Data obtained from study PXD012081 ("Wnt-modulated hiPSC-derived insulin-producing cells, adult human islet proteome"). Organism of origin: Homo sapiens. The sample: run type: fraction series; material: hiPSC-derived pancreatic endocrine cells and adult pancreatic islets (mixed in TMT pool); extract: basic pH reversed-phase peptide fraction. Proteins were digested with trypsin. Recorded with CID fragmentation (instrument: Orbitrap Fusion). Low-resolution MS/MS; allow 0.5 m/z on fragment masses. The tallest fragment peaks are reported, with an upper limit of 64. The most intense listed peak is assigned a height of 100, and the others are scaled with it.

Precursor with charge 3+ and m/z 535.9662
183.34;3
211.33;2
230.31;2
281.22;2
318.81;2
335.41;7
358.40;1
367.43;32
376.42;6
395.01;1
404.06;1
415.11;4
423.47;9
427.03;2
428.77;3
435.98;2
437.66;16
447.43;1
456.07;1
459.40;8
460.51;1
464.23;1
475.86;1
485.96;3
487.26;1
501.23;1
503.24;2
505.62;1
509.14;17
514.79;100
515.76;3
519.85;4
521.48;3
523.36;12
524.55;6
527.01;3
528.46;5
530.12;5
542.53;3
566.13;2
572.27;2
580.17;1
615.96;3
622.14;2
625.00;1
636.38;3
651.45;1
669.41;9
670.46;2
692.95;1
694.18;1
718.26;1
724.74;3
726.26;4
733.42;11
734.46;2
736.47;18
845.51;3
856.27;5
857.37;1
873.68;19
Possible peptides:
* (+229.16)-AYASNHPIM(+15.99)K(+229.16) (prob. 99%)
Mods: a TMT 6/10/11-plex tag on the N-terminus, oxidation on M9 and a TMT 6/10/11-plex tag on K10
Calculated mass: 1604.8750 Da
Share of listed intensity explained: 35%
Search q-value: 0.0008
Protein: Carboxypeptidase D (CPD, O75976)
Position in protein: 294-303
Species: Homo sapiens
Assigned peaks:
318.81: y3++
367.43: y4++
376.42: y1
437.66: b6++
485.96: b7++
523.36: y2
542.53: b8++
615.96: b9++
636.38: y3
733.42: y4
734.46: y4 M+1
736.47: b5
873.68: b6